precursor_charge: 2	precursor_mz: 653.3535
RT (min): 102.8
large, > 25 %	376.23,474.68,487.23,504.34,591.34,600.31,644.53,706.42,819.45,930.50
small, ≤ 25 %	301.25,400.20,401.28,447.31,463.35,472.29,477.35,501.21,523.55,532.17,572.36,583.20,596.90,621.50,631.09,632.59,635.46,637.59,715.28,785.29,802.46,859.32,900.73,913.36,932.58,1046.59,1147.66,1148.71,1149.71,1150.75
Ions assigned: y1 = 376.23 | y2 = 447.31 | y3 = 504.34 | y4 = 591.34 | y5 = 706.42 | y6 = 819.45 | y7 = 932.58 | y8 = 1046.59 | b4 = 487.23 | b5 = 600.31 | b6 = 715.28 | b8 = 859.32 | b9 = 930.50 | y6-H2O^2 = 401.28 | b5-NH3 = 583.20 | b7-NH3 = 785.29 | b9-NH3 = 913.36 | a5 = 572.36 | b7 or y6-NH3 = 802.46 | precursor-H2O^2 = 644.53
Possible identities:
1. VC(+57.02)NLIDSGAK(+229.16) (near certain, 99%)
Modifications: carbamidomethylation on C2 and a TMT 6/10/11-plex tag on K10
Theoretical neutral mass: 1304.6961 Da
Intensity explained: 68%
Cleavages seen: 8 of 9
Source protein: Methylmalonate-semialdehyde/malonate-semialdehyde dehydrogenase [acylating], mitochondrial (Aldh6a1, Q02253)
Precursor neutral mass: 1304.692 Da
Order taken from the database: V1-C2

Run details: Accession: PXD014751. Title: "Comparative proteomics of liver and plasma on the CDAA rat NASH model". The sample was taken from Rattus norvegicus. Experimental condition: strain: Han Wistar (RjHan:WI); time: 12 weeks on diet; diet: CDAA and CSAA animals mixed in one TMT plex. The sample was digested using trypsin. Fragmentation was carried out by CID, with Orbitrap Fusion Lumos as the instrument. Fragments were measured at unit resolution, so match them within 0.5 m/z.